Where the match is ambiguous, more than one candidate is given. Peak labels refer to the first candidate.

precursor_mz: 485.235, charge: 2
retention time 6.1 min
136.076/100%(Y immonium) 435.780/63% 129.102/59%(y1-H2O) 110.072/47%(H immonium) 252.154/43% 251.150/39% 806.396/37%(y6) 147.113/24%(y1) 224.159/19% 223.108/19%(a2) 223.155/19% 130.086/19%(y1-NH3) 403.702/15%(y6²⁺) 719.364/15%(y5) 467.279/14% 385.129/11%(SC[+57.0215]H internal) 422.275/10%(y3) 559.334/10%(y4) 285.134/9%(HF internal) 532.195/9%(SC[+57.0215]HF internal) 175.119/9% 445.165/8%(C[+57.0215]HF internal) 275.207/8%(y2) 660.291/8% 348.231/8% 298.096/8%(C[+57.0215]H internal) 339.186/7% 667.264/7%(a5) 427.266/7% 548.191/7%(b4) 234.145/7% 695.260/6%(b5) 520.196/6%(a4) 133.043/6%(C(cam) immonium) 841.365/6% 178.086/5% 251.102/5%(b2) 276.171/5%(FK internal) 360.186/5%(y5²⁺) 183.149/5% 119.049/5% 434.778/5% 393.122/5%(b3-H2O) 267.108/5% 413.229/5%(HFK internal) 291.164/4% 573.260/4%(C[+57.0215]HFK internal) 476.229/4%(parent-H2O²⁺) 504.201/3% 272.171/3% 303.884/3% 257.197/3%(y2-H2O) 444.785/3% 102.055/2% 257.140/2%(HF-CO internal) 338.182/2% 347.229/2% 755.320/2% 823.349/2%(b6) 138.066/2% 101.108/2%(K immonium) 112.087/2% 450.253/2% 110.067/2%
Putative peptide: YSC[+57.0215]HFKK [very high]
Modified residues: carbamidomethylation on C3 | Molecular formula: C44H64N12O11S | Theoretical neutral mass: 968.4538 Da | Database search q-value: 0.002 | Species: Homo sapiens | Stretches of unproven order: none

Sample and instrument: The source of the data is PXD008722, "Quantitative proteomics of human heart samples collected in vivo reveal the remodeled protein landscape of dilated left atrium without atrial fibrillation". Species sampled: Homo sapiens. Experimental condition: material: right atrium biopsy; clinical group: mitral valve regurgitation; fraction: 7. Digestion was done with trypsin. Acquired on Q Exactive with HCD.